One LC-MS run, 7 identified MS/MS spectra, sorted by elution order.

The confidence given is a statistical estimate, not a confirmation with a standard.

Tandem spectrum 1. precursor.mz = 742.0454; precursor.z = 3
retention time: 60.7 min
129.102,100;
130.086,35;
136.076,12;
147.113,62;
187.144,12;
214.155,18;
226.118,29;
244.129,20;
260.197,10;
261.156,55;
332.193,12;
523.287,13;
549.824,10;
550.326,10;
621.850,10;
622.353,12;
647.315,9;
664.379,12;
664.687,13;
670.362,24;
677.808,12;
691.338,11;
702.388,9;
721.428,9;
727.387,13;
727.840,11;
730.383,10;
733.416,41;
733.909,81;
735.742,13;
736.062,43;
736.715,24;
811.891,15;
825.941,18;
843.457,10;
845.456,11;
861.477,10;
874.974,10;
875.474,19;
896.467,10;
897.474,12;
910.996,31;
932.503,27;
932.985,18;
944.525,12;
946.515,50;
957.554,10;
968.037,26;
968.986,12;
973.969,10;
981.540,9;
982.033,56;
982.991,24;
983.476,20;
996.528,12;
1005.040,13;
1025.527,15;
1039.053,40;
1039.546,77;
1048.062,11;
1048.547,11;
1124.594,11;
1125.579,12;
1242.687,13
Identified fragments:
147.11: y1 +K
260.20: y2 +L
843.46: y9
702.39: y14^2
691.34: b12^2
811.89: b15^2 +PSG
129.10: y1-H2O
130.09: y1-NH3
897.47: y10-NH3
973.97: b19-H2O^2
136.08: Y immonium
Peptide call: VAFRDCEGRYLAPSGPSGTLK (90%)
Likely interfering peptide: QIGVEHVVVYVNK/2 at m/z 742.42, with y2 261.16, y4 523.29, y5 622.35, y6 721.43, y8 957.55, y11 1242.69

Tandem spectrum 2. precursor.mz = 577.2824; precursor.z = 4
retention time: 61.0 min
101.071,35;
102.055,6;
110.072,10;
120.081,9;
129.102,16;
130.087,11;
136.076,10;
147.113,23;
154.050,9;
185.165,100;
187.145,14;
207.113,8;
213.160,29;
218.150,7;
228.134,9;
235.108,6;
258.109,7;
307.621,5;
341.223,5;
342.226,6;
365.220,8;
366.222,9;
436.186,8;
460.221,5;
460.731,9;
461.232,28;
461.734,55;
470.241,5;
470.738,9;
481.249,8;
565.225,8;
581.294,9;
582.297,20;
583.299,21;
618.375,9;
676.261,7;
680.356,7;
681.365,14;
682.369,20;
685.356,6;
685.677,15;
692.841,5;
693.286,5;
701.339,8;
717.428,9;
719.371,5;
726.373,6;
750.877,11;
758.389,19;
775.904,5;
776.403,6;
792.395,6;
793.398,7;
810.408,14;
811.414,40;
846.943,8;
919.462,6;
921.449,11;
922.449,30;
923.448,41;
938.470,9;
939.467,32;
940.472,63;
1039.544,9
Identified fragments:
147.11: y1 +K
436.19: y4 +GCE
565.23: y5 +E
693.29: y6 +Q
726.37: y13^2
775.90: y14^2 +V
811.41: y15^2 +A
846.94: y16^2 +A
307.62: b5^2
701.34: b13^2
750.88: b14^2 +V
581.29: b16^3 +LQ
129.10: y1-H2O
130.09: y1-NH3
676.26: y6-NH3
101.07: Q immonium
102.06: E immonium
110.07: H immonium
120.08: F immonium
776.40: y14^2 13C
Peptide call: SM[Oxidation]QNHAAVFRVGSVLQEGCEK (99%)

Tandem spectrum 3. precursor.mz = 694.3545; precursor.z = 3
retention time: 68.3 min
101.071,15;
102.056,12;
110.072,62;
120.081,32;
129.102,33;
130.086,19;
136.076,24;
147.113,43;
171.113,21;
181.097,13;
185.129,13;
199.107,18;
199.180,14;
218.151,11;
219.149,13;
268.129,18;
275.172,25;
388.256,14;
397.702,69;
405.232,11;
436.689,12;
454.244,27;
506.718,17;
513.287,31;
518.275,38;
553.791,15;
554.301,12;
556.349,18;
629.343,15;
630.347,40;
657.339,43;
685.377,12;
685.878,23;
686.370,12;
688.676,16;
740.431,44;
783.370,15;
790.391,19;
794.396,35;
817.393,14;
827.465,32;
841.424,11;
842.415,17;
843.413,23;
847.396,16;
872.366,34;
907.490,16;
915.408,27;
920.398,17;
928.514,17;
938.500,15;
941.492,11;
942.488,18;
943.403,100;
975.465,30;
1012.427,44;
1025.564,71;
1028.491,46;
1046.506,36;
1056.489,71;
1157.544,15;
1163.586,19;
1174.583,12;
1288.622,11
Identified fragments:
147.11: y1 +K
218.15: y2 +A
275.17: y3 +G
388.26: y4 +L
556.35: y6 +PA
740.43: y8 +PS
827.47: y9 +S
928.51: y10 +T
1025.56: y11 +P
513.29: y11^2
872.37: b10
436.69: b10^2
943.40: b11 +A
1056.49: b12 +L
847.40: b19^2
129.10: y1-H2O
130.09: y1-NH3
405.23: y9-H2O^2
915.41: a11
1028.49: a12
688.68: precursor-NH3^3
102.06: E immonium
Peptide call: [Acetyl]-AECGRGAAGGALPTSPSPALGAK (99%)

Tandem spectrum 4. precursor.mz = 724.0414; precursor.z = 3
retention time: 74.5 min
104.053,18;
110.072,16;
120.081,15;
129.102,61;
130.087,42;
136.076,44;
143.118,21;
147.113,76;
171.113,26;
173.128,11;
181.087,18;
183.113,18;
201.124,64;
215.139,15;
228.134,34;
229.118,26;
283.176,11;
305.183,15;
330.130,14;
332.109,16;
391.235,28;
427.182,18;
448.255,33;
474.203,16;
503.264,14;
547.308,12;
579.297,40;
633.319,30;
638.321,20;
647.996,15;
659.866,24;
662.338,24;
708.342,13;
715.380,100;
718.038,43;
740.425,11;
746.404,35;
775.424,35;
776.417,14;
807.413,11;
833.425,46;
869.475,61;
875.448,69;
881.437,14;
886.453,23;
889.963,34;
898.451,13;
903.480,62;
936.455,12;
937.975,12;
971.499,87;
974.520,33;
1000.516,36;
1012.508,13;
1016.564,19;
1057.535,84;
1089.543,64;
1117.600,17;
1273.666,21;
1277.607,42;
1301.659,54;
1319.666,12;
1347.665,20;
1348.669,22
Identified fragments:
147.11: y1 +K
391.24: y3 +IM
503.26: y8^2
833.43: y13^2
889.96: y14^2 +L
971.50: y15^2 +Y
648.00: y15^3
229.12: b2 +EV
1012.51: b16^2
129.10: y1-H2O
130.09: y1-NH3
881.44: b14-H2O^2
937.98: b15-H2O^2
201.12: a2
718.04: precursor-H2O^3
104.05: M immonium
120.08: F immonium
136.08: Y immonium
Peptide call: EVYLFERIDSQNREIMK (90%)
Likely interfering peptide: VAGMDVELTVEER/2 at m/z 724.36, with b2 171.11, b3 228.13, b5 474.20, y5 633.32, y6 746.40, y7 875.45, y8 974.52, y9 1089.54, y11 1277.61

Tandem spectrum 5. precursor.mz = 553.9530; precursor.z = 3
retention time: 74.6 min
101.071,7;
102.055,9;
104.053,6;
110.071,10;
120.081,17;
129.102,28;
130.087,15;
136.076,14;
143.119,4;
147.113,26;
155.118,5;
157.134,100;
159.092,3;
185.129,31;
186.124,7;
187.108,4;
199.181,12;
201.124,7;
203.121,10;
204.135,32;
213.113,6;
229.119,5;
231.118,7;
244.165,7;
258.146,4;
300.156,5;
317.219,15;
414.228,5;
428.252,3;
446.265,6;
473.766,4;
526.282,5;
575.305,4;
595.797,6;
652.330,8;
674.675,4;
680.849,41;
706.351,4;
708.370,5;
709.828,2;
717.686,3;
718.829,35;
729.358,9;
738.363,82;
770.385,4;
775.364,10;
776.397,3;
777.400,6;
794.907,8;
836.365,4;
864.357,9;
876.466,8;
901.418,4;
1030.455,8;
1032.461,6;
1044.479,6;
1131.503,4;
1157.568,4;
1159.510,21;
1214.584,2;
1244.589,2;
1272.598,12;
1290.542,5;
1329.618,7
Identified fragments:
147.11: y1 +K
204.14: y2 +G
317.22: y3 +L
446.27: y4 +E
575.31: y5 +E
706.35: y6 +M
595.80: y10^2
680.85: y12^2 +GL
738.36: y13^2 +D
794.91: y14^2 +L
185.13: b2 +AL
300.16: b3 +D
1214.58: b11
129.10: y1-H2O
130.09: y1-NH3
186.12: y2-H2O
187.11: y2-NH3
428.25: y4-H2O
729.36: y13-H2O^2
157.13: a2
201.12: int(LD-CO)
229.12: int(LD)
101.07: Q immonium
102.06: E immonium
104.05: M immonium
Peptide call: ALDGLQREAMEELGK (99%)

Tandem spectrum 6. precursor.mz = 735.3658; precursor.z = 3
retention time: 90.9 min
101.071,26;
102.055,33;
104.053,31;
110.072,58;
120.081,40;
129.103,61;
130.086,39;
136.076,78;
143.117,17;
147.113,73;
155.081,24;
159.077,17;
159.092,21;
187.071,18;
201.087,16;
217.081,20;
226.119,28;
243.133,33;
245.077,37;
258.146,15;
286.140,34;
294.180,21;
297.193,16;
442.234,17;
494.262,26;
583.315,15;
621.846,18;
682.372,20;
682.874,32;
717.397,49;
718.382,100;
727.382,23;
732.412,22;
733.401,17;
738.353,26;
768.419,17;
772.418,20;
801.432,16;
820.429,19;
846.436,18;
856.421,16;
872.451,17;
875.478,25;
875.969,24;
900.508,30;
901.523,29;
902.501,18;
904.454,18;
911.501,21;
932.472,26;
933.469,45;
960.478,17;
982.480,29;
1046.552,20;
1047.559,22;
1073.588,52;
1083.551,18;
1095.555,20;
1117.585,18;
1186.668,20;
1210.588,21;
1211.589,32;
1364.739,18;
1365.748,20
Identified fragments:
147.11: y1 +K
960.48: y15^2
801.43: b6
900.51: b7 +V
583.32: b9^2 +HQ
820.43: b13^2
129.10: y1-H2O
130.09: y1-NH3
258.15: y2-H2O
101.07: a1
102.06: E immonium
104.05: M immonium
110.07: H immonium
120.08: F immonium
159.09: W immonium
Peptide call: QRFQQLVHQMTELCWEK (90%)

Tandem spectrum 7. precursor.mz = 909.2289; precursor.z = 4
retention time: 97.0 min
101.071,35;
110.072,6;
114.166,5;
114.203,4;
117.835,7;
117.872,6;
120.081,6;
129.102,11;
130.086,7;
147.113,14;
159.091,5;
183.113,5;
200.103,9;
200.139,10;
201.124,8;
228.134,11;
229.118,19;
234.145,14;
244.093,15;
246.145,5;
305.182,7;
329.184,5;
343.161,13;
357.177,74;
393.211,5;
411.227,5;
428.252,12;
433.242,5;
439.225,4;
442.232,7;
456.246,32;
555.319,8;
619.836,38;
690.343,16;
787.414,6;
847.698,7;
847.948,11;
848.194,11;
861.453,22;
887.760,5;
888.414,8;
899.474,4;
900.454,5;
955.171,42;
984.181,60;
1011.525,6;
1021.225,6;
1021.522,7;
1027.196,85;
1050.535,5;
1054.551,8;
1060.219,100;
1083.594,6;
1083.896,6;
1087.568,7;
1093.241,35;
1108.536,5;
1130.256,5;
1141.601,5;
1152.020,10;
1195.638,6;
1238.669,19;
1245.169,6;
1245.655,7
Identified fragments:
147.11: y1 +K
234.15: y2 +S
305.18: y3 +A
433.24: y4 +Q
690.34: y6 +QE
861.45: y23^3
955.17: y26^3 +PAI
984.18: y27^3 +S
1027.20: y28^3 +E
1060.22: y29^3 +V
1093.24: y30^3 +V
229.12: b2 +LD
357.18: b3 +Q
456.25: b4 +V
555.32: b5 +V
129.10: y1-H2O
130.09: y1-NH3
201.12: a2
329.18: a3
428.25: a4
200.10: int(QA)
200.14: int(QV-CO)
228.13: int(QV)
244.09: int(DQ)
343.16: int(DQV)
442.23: int(DQVV)
101.07: Q immonium
Peptide call: LDQVVESPAIPRIPCVTPETVVIRSEDQEQASK (90%)

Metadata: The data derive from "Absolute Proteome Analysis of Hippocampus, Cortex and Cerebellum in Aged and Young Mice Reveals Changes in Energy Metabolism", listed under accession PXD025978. Sample: Mus musculus. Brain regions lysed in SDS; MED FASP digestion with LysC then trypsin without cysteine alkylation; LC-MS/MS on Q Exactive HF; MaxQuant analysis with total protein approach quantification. Sample details: strain: C57BL/10J; extract: SDS lysate, MED FASP LysC and trypsin digest. Proteolysis: trypsin. The spectra come from Q Exactive HF, and fragmentation was by HCD.